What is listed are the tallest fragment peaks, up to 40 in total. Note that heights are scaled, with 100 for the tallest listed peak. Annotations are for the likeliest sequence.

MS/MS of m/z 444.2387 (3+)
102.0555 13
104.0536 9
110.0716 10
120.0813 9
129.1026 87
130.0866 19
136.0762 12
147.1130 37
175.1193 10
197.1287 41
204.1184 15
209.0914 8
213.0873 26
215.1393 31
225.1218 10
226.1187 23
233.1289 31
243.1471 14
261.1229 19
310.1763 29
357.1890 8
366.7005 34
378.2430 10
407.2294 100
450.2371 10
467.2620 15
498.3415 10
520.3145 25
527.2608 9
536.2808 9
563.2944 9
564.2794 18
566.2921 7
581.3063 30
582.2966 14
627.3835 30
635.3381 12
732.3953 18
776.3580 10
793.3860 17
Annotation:
* 147.1130 = y1+
* 310.1763 = y2+
* 407.2294 = y3+
* 204.1184 = y3++
* 520.3145 = y4+
* 635.3381 = y5+
* 732.3953 = y6+
* 366.7005 = y6++
* 129.1026 = y1-H2O+
* 130.0866 = y1-NH3+
* 536.2808 = y9-NH3++
* 225.1218 = b2-H2O+
* 467.2620 = b4-H2O+
* 581.3063 = b5-H2O+
* 793.3860 = b7-H2O+
* 102.0555 = a1+
* 215.1393 = a2+
* 213.0873 = int PD
* 233.1289 = int PY-CO
* 243.1471 = int NK
* 261.1229 = int PY
* 357.1890 = int NKN
* 136.0762 = Imm-Y
ID: ELNKNPDIPYK [99%]
Mods: none
Chemical formula: C60H95N15O19
Monoisotopic mass: 1329.6929 Da
Mass error: +1.1 ppm
Share of listed intensity explained: 72%
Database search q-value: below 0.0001
Protein match: Toxin-antitoxin system HicB family antitoxin (GPY51_01155, A0A6L9JEY2)
Taxon: Photorhabdus laumondii
Neutral mass: 1329.694 Da

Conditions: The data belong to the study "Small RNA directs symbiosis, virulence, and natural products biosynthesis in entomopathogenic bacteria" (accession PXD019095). The sample was prepared from Photorhabdus laumondii. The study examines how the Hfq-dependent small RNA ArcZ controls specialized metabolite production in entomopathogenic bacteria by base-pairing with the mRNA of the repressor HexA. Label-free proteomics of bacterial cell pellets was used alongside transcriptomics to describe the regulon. Cleavage enzyme: trypsin. Source instrument: Q Exactive.